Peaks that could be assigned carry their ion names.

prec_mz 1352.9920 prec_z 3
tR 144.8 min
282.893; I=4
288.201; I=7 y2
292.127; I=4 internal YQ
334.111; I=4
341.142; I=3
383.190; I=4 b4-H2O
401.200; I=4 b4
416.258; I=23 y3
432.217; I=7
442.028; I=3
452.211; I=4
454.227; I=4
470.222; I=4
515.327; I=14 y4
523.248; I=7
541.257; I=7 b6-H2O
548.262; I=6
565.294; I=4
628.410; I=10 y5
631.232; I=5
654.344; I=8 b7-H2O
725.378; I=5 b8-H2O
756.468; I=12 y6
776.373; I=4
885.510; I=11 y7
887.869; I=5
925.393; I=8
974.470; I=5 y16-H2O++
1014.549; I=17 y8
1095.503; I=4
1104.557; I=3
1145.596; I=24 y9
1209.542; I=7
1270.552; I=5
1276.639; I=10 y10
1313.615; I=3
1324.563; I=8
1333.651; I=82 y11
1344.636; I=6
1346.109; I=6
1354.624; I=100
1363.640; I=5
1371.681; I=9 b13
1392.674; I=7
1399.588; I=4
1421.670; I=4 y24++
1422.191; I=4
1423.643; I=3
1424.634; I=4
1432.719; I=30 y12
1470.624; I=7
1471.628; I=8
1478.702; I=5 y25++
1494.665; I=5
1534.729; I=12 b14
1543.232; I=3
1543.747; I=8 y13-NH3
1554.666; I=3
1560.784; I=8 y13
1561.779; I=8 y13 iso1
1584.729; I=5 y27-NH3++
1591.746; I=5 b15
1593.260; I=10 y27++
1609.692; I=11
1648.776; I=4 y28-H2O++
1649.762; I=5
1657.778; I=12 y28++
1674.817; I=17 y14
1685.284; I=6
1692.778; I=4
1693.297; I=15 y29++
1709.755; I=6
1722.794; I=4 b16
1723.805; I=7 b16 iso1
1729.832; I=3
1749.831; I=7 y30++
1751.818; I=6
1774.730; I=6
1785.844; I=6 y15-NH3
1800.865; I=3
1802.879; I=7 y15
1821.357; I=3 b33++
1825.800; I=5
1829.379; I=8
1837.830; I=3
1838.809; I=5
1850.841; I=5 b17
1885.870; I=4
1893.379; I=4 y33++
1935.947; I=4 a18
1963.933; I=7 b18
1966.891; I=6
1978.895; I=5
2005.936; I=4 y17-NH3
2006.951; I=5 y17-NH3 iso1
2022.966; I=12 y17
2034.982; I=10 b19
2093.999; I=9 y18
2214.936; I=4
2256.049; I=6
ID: ASLEGTLAETQNRYGMQLAGYQNQVGMMEEQLVQLR
How sure: very high
Calculated monoisotopic mass: 4055.9503 Da
Precursor error: +0.9 ppm
Explained intensity: 58%
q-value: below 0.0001
Organism: Sparus aurata

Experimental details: The specimen is from Sparus aurata. Proteolysis was carried out with trypsin. MS/MS acquired on Q Exactive.